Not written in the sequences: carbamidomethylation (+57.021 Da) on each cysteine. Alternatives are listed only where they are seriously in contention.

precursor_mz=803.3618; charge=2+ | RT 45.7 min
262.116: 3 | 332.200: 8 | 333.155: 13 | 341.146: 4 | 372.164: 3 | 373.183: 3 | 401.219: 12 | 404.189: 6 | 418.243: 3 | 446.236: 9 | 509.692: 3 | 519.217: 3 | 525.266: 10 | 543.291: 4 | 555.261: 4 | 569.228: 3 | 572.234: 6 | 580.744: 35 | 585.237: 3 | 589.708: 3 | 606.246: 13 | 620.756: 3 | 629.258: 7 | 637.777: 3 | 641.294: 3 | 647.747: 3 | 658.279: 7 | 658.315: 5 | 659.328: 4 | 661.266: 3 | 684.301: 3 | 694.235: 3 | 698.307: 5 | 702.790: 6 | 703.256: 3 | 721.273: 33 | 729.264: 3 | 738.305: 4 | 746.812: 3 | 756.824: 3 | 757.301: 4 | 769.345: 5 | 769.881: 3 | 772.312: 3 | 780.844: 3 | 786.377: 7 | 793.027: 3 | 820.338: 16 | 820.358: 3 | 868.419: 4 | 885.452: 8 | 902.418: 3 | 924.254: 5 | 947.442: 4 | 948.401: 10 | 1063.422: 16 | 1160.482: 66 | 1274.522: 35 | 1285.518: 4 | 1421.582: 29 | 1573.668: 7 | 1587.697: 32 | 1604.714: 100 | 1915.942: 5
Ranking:
#1 LAFNPDQVDSDGDGR, probability 99%
Modifications: none | Calculated monoisotopic mass: 1604.7067 Da | Error: +1.5 ppm | Intensity explained: 59% | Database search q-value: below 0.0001 | Order not shown by the fragments: G12-R15
Peak annotations: 1160.482: y11 | 1274.522: y12 | 580.744: y11 2+ | 721.273: y7 | 1421.582: y13 | 820.338: y8 | 1063.422: y10 | 333.155: int AFN | 606.246: y6 | 948.401: y9 | 446.236: b4 | 885.452: b8 | 332.200: b3 | 786.377: b7 | 629.258: y12-NH3 2+ | 572.234: y11-NH3 2+ | 404.189: y4 | 702.790: y13-NH3 2+ | 658.315: b6 | 769.345: b7-NH3 | 543.291: b5 | 868.419: b8-NH3 | 341.146: int PDQ | 738.305: y14-NH3 2+ | 262.116: int FN | 418.243: a4 | 746.812: y14 2+ | 641.294: b6-NH3 | 519.217: y5 | 637.777: y12 2+ | 703.256: y7-H2O

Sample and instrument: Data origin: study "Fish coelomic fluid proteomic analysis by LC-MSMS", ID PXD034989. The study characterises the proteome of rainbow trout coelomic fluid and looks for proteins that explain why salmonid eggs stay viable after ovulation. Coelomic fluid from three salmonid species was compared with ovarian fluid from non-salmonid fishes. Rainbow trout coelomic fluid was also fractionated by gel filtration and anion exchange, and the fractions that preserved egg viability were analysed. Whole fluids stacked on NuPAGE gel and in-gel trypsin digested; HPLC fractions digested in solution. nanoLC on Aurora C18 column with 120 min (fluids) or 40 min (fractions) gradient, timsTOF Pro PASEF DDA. Cleaved with trypsin. Spectrometer: timsTOF Pro.